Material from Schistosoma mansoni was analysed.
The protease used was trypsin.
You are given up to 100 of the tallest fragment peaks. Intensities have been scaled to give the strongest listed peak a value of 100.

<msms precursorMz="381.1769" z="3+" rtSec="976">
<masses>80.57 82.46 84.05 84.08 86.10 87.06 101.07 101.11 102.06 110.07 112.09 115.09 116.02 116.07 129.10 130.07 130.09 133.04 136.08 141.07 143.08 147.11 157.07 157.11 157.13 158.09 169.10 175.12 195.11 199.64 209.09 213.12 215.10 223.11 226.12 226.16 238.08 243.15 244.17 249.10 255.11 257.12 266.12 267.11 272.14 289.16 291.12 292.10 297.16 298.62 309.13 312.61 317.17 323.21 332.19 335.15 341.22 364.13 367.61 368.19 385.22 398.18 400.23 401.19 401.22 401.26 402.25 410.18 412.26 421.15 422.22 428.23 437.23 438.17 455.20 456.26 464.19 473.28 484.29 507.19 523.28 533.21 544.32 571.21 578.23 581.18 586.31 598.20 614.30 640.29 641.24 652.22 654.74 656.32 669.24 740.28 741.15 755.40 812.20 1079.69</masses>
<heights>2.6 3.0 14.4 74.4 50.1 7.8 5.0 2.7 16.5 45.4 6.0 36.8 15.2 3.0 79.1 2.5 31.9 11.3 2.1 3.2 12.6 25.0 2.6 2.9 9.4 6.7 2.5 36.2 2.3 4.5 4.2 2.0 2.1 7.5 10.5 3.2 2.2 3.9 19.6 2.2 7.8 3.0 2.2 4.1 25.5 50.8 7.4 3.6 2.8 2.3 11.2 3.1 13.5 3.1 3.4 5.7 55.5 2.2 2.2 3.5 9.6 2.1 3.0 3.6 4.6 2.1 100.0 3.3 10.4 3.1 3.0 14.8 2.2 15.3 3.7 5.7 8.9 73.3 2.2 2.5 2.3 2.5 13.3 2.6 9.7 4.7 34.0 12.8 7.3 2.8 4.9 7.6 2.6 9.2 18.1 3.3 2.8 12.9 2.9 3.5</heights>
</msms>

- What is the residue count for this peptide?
  Residues: 10.

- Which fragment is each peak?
  175.12 y1 | 289.16 y2 | 402.25 y3 | 473.28 y4 | 544.32 y5 | 309.13 b3 | 438.17 b4 | 598.20 b5 | 669.24 b6 | 740.28 b7 | 157.11 y1-H2O | 158.09 y1-NH3 | 272.14 y2-NH3 | 385.22 y3-NH3 | 456.26 y4-NH3 | 291.12 b3-H2O | 292.10 b3-NH3 | 421.15 b4-NH3 | 581.18 b5-NH3 | 652.22 b6-NH3 | 410.18 a4 | 641.24 a6 | 115.09 internal-AA-CO | 143.08 internal-AA | 249.10 internal-HE-H2O | 267.11 internal-HE | 84.05 immonium E-H2O | 86.10 immonium L/I | 87.06 immonium N | 102.06 immonium E | 110.07 immonium H | 112.09 immonium R-NH3 | 133.04 immonium C(cam)

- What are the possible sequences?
  GNHEC(+57.02)AAINR (near certain)

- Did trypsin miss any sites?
  No site was missed.